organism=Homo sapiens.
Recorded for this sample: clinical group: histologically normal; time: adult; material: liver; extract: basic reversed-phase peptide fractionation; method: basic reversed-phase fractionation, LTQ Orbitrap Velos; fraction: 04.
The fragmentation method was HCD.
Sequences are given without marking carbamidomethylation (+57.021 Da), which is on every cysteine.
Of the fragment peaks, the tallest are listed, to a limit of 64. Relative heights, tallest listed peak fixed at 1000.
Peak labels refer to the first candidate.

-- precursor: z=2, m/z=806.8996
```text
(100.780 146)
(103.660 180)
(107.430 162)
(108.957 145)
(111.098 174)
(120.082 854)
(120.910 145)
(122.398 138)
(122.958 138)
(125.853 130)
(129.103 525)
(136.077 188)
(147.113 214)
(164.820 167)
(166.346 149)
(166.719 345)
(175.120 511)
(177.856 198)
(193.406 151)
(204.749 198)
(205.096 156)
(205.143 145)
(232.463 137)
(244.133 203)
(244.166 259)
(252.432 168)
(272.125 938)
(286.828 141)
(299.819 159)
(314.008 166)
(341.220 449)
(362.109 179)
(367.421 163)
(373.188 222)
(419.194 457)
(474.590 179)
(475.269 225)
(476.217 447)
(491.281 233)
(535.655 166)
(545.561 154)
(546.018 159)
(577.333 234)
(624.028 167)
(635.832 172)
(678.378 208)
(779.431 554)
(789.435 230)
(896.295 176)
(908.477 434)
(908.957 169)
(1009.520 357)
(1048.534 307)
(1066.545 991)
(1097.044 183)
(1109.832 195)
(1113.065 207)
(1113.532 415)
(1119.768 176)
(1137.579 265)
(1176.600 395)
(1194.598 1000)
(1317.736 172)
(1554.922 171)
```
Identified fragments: y1 (175.120), y5 (577.333), y6 (678.378), y7 (779.431), y8 (908.477), y9 (1009.520), y10 (1066.545), y11 (1137.579), y12 (1194.598), b2 (272.125), b3 (419.194), b4 (476.217), y10-H2O (1048.534), y12-H2O (1176.600), a2 (244.133), int. FG (205.096), imm F (120.082)
Peptide: (carb)-DLFGAGTETTSTTLR
Confidence: 99%
Modified residues: carbamylation on the N-terminus
Elemental formula: C67H109N19O27
Monoisotopic mass: 1611.7740 Da
Explained intensity: 47%
Bonds covered: 10 of 14
Protein's organism: Homo sapiens